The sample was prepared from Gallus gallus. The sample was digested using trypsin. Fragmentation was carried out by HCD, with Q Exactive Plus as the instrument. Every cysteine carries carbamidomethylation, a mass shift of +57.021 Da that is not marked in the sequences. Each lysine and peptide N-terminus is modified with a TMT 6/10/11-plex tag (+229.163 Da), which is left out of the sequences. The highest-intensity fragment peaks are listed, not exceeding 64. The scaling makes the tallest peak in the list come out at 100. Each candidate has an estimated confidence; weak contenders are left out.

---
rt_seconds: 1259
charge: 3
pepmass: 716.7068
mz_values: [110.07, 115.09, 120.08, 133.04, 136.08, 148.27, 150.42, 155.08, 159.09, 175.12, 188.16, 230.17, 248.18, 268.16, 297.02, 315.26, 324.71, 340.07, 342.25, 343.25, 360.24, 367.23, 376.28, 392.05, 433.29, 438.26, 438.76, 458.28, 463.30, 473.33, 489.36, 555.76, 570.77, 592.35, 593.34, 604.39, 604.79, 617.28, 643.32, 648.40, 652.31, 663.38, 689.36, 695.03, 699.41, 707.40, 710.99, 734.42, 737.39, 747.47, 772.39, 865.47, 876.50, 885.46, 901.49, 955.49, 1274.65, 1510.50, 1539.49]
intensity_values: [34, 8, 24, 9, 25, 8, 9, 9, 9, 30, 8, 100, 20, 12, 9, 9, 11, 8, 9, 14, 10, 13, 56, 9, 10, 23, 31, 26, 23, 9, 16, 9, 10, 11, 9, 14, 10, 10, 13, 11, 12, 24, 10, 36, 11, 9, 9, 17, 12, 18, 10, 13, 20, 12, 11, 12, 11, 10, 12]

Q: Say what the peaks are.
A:
ion	m/z
imm H	110.07
imm F	120.08
cleaved tag	230.17
b3^2+	268.16
b4^2+	324.71
b1	367.23
y1	376.28
b2	438.26
b6^2+	438.76
y2	463.30
y3	592.35
b9^2+	643.32
b4	648.40
y4	663.38
y5	734.42
b5	747.47
b6	876.50

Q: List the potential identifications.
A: HAPLVEFM[+15.9949]DEAAESK (99%)

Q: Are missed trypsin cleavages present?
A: Count: 0.

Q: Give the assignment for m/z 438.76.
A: The signal at m/z 438.76 is annotated b6^2+: the first 6 residues (HAPLVE), charge 2+.

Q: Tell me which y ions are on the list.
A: y1, y2, y3, y4 and y5.

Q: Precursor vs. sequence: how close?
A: From the calculated m/z, 716.7064, an error of +0.5 ppm follows.